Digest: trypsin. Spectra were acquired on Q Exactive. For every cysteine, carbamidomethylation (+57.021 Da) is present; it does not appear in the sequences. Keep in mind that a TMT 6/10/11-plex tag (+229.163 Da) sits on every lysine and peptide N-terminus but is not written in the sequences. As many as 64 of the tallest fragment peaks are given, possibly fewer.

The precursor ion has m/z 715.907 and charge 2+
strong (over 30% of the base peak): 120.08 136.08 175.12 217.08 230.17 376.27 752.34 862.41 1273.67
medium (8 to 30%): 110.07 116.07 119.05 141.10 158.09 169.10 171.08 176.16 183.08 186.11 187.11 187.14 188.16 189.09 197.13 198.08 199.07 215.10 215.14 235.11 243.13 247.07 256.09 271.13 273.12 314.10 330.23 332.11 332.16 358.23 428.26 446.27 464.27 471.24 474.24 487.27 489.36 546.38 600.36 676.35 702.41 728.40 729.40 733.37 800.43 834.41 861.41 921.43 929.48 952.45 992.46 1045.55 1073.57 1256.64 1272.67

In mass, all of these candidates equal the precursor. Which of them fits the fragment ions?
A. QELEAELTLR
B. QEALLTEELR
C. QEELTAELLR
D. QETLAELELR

Option A, QELEAELTLR.

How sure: very high
Peaks accounted for: y1 at 175.12 | y6 at 702.41 | y9 at 1073.57 | b1 at 358.23 | b2 at 487.27 | b3 at 600.36 | b4 at 729.40 | b5 at 800.43 | b6 at 929.48 | y1-NH3 at 158.09 | a1 at 330.23 | tag ion at 230.17